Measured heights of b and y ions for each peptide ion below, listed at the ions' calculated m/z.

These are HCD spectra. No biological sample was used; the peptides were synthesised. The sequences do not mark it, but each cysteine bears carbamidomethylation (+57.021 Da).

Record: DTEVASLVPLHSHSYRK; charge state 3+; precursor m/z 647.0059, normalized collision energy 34
BEGIN PEAKS
147.11 (417) <y(1)>
152.11 (24) <y(2)(2+)>
217.08 (317) <b(2)>
346.12 (374) <b(3)>
445.19 (135) <b(4)>
457.73 (265) <y(7)(2+)>
514.28 (75) <y(8)(2+)>
553.31 (73) <y(4)>
562.80 (999) <y(9)(2+)>
612.34 (206) <y(10)(2+)>
690.37 (114) <y(5)>
712.39 (181) <y(12)(2+)>
747.91 (256) <y(13)(2+)>
777.40 (236) <y(6)>
797.45 (126) <y(14)(2+)>
896.95 (56) <b(16)(2+)>
914.46 (134) <y(7)>
1027.54 (51) <y(8)>
1124.60 (682) <y(9)>
END PEAKS

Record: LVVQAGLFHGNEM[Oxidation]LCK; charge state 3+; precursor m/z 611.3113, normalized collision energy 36
BEGIN PEAKS
147.11 (224) <y(1)>
213.16 (999) <b(2)>
307.14 (641) <y(2)>
312.23 (43) <b(3)>
420.23 (214) <y(3)>
502.72 (376) <y(8)(2+)>
567.26 (62) <y(4)>
576.25 (75) <y(9)(2+)>
661.30 (59) <y(11)(2+)>
696.82 (290) <y(12)(2+)>
810.39 (184) <y(14)(2+)>
867.37 (388) <y(7)>
1004.43 (370) <y(8)>
1321.60 (55) <y(11)>
END PEAKS

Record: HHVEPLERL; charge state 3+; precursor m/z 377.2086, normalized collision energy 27
BEGIN PEAKS
132.10 (46) <y(1)>
138.07 (27) <b(2)(2+)>
187.60 (33) <b(3)(2+)>
252.12 (177) <b(4)(2+)>
275.13 (829) <b(2)>
288.20 (111) <y(2)>
300.65 (188) <b(5)(2+)>
314.19 (371) <y(5)(2+)>
357.19 (86) <b(6)(2+)>
374.19 (345) <b(3)>
417.25 (613) <y(3)>
503.24 (259) <b(4)>
530.33 (547) <y(4)>
600.29 (25) <b(5)>
627.38 (999) <y(5)>
END PEAKS

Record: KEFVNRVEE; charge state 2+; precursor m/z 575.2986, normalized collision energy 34
BEGIN PEAKS
148.06 (44) <y(1)>
258.14 (85) <b(2)>
373.20 (6) <y(6)(2+)>
387.72 (46) <b(6)(2+)>
405.21 (52) <b(3)>
437.25 (30) <b(7)(2+)>
446.73 (6) <y(7)(2+)>
501.77 (110) <b(8)(2+)>
504.28 (24) <b(4)>
532.27 (38) <y(4)>
618.32 (8) <b(5)>
646.32 (264) <y(5)>
745.38 (349) <y(6)>
774.43 (25) <b(6)>
873.49 (19) <b(7)>
892.45 (999) <y(7)>
1002.54 (15) <b(8)>
1021.49 (732) <y(8)>
END PEAKS

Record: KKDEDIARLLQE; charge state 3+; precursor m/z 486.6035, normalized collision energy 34
BEGIN PEAKS
129.10 (435) <b(2)(2+)>
148.06 (999) <y(1)>
186.62 (3) <b(3)(2+)>
251.14 (10) <b(4)(2+)>
257.20 (108) <b(2)>
276.12 (77) <y(2)>
308.65 (259) <b(5)(2+)>
365.19 (56) <b(6)(2+)>
372.22 (51) <b(3)>
400.71 (5) <b(7)(2+)>
478.76 (294) <b(8)(2+)>
479.27 (140) <y(8)(2+)>
501.27 (36) <b(4)>
535.30 (392) <b(9)(2+)>
591.85 (762) <b(10)(2+)>
616.29 (184) <b(5)>
655.88 (242) <b(11)(2+)>
658.39 (36) <y(5)>
729.43 (95) <y(6)>
800.41 (6) <b(7)>
842.51 (12) <y(7)>
956.52 (4) <b(8)>
957.54 (3) <y(8)>
1069.60 (2) <b(9)>
END PEAKS

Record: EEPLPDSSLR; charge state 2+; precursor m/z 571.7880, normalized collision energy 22
BEGIN PEAKS
175.12 (7) <y(1)>
259.09 (154) <b(2)>
288.20 (5) <y(2)>
337.68 (101) <y(6)(2+)>
356.15 (27) <b(3)>
375.24 (11) <y(3)>
394.22 (5) <y(7)(2+)>
442.75 (999) <y(8)(2+)>
462.27 (27) <y(4)>
469.23 (45) <b(4)>
507.27 (10) <y(9)(2+)>
566.28 (2) <b(5)>
577.29 (21) <y(5)>
674.35 (747) <y(6)>
681.31 (1) <b(6)>
787.43 (25) <y(7)>
884.48 (242) <y(8)>
968.46 (1) <b(9)>
END PEAKS

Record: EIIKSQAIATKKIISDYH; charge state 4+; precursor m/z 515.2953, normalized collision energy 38
BEGIN PEAKS
156.08 (999) <y(1)>
243.13 (46) <b(2)>
286.18 (10) <b(5)(2+)>
319.14 (519) <y(2)>
356.22 (6) <b(3)>
392.55 (18) <y(10)(3+)>
434.17 (80) <y(3)>
438.23 (40) <y(7)(2+)>
502.28 (64) <y(8)(2+)>
521.20 (296) <y(4)>
528.31 (73) <b(10)(2+)>
552.81 (65) <y(9)(2+)>
568.32 (33) <y(15)(3+)>
588.32 (138) <y(10)(2+)>
634.28 (208) <y(5)>
644.87 (50) <y(11)(2+)>
680.39 (33) <y(12)(2+)>
699.40 (12) <b(6)>
744.41 (12) <y(13)(2+)>
747.37 (193) <y(6)>
770.44 (26) <b(7)>
787.93 (62) <y(14)(2+)>
875.46 (136) <y(7)>
1003.56 (30) <y(8)>
1104.60 (19) <y(9)>
1175.64 (23) <y(10)>
END PEAKS